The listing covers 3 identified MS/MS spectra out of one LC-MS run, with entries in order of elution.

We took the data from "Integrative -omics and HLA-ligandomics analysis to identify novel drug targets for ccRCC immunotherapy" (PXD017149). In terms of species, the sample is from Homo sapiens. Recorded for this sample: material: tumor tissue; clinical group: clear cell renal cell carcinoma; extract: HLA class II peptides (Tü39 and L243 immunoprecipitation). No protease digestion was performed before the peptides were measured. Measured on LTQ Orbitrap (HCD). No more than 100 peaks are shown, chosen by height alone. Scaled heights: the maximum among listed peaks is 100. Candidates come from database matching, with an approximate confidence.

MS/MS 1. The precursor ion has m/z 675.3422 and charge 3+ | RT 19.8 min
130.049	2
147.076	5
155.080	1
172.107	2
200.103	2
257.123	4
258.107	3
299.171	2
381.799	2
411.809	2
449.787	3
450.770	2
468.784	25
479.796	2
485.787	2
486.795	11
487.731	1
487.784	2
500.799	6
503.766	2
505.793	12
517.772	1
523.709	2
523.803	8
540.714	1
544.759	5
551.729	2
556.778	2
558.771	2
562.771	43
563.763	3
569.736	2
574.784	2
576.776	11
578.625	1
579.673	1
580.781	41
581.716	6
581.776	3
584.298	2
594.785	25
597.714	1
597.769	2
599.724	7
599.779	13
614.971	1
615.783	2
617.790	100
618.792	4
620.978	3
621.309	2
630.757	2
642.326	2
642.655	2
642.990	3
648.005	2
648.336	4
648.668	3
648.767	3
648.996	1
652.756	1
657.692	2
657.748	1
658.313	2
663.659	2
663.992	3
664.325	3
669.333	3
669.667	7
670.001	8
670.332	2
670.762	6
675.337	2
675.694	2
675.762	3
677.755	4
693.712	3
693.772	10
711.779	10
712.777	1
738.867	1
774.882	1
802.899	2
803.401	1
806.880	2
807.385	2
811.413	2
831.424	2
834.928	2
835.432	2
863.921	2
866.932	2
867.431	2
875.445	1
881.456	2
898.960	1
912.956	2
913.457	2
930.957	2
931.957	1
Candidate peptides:
* QAVLHM[Oxidation]EQRKQQQQQQ (very likely, 90%)
Calculated monoisotopic mass: 2023.0018 Da
Bond coverage: 6 of 15
Residues the ladder does not order: Q1-A2, H5-Q13
Fragment matches:
147.076	y1
806.880	y12++
912.956	y14++
200.103	b2
299.171	b3
811.413	b13++
875.445	b14++
130.049	y1-NH3
257.123	y2-H2O
258.107	y2-NH3
774.882	y12-CH4SO++
738.867	b12-NH3++
802.899	b13-NH3++
866.932	b14-NH3++
930.957	b15-NH3++
172.107	a2
669.333	precursor-H2O+++
669.667	precursor-NH3+++
675.337	precursor+++
670.001	precursor-NH3+++ isotope
670.332	precursor-NH3+++ 2nd isotope
803.401	b13-NH3++ isotope
807.385	y12++ isotope
867.431	b14-NH3++ isotope
913.457	y14++ isotope

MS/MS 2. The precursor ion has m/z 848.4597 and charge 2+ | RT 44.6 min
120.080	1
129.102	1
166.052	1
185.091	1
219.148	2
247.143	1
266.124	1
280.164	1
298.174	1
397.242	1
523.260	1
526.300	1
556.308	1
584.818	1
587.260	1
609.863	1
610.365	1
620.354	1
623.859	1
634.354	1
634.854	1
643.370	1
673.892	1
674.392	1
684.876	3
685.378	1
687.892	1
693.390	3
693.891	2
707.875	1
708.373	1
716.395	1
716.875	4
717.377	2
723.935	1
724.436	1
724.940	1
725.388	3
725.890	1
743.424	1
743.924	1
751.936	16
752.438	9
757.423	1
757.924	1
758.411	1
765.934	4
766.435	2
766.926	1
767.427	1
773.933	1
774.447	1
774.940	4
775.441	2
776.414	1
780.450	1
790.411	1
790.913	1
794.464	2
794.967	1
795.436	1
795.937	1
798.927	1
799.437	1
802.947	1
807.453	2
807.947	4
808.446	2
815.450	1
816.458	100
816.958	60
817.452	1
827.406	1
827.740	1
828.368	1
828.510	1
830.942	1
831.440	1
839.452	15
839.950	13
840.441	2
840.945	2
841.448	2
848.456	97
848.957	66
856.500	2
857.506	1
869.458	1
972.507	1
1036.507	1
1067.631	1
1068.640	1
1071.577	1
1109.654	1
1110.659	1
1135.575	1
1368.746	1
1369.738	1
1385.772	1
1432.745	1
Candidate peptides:
* VFPSIVGRPRHQGVM[Oxidation] (very likely, 90%)
Calculated monoisotopic mass: 1694.9039 Da
Bond coverage: 8 of 14
Residues the ladder does not order: P3-R8, P9-R10
Fragment matches:
166.052	y1
587.260	y5
725.388	y13++
798.927	y14++
247.143	b2
856.500	b8
1109.654	b10
623.859	b11++
687.892	b12++
716.395	b13++
765.934	b14++
523.260	y5-CH4SO
776.414	y7-CH4SO
1036.507	y9-NH3
1135.575	y10-NH3
1385.772	y13-CH4SO
1432.745	y13-NH3
693.390	y13-CH4SO++
716.875	y13-NH3++
766.926	y14-CH4SO++
790.411	y14-NH3++
526.300	b5-H2O
757.423	b14-NH3++
219.148	a2
828.510	a8
816.458	precursor-CH4SO++
839.452	precursor-H2O++
848.456	precursor++
120.080	immonium F
693.891	y13-CH4SO++ isotope
717.377	y13-NH3++ isotope
725.890	y13++ isotope
757.924	b14-NH3++ isotope
766.435	b14++ isotope
767.427	y14-CH4SO++ isotope
790.913	y14-NH3++ isotope
816.958	precursor-CH4SO++ isotope
839.950	precursor-H2O++ isotope
848.957	precursor++ isotope
857.506	b8 isotope
1110.659	b10 isotope

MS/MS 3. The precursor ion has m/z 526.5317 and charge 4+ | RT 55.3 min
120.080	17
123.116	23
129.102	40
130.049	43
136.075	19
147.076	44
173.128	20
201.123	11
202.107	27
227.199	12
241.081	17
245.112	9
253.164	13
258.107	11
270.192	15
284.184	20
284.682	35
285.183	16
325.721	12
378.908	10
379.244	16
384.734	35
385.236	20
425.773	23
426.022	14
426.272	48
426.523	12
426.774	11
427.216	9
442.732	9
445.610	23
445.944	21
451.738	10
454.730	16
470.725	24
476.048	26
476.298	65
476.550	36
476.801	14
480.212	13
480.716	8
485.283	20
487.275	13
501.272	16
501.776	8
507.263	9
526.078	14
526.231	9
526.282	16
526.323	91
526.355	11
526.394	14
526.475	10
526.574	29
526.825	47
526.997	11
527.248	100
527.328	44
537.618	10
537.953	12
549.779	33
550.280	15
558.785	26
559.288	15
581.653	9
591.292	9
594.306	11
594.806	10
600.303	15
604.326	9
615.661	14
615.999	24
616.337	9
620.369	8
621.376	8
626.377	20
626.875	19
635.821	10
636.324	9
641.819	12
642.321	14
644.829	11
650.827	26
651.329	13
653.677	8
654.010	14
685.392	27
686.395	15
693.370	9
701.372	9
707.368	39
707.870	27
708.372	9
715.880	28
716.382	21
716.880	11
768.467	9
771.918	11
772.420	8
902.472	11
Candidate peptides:
* VRDRDLEVDTTLKSLSQQ (near certain, 99%)
Calculated monoisotopic mass: 2102.0968 Da
Bond coverage: 6 of 17
Residues the ladder does not order: V1-E7, V8-D9, K13-Q17
Fragment matches:
147.076	y1
442.732	b7++
549.779	b9++
600.303	b10++
650.827	b11++
707.368	b12++
130.049	y1-NH3
258.107	y2-NH3
120.080	b2-NH3++
591.292	b10-H2O++
641.819	b11-H2O++
550.280	b9++ isotope
642.321	b11-H2O++ isotope
651.329	b11++ isotope
707.870	b12++ isotope
708.372	b12++ 2nd isotope